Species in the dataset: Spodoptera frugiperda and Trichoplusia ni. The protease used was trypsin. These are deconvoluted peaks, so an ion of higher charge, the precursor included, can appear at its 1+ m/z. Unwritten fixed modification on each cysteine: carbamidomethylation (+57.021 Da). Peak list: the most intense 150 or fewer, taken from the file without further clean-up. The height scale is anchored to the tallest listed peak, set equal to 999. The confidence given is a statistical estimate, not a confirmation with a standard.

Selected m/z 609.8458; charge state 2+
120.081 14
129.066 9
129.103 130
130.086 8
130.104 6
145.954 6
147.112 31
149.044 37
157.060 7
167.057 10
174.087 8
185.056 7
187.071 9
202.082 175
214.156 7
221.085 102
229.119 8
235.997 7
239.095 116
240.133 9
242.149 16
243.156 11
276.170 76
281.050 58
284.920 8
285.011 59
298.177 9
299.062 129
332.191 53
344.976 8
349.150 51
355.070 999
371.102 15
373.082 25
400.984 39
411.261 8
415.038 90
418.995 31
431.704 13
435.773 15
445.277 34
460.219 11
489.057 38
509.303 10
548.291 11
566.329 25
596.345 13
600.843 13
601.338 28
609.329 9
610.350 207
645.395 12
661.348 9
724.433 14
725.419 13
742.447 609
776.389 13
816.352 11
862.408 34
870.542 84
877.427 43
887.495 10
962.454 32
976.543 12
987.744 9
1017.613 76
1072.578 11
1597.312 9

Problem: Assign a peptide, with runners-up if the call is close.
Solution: SNFKPSLLGQK [99%]

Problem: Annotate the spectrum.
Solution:
ion	m/z
y7	742.45
b2	202.08
y1-H2O	129.10
y8	870.54
y9	1017.61
y3	332.19
b3	349.15
y4	445.28
y1	147.11
parent-NH3 2+	601.34
y10 2+	566.33
y8 2+	435.77
y7-H2O	724.43
imm. F	120.08
y7-NH3	725.42
parent-H2O 2+	600.84
y6	645.40
b4-NH3	460.22
b10	1072.58
y9 2+	509.30
b8	887.50
internal PSL	298.18
internal PSLL	411.26
a2	174.09
y1-NH3	130.09
b2-NH3	185.06
y1-H2O M+1	130.10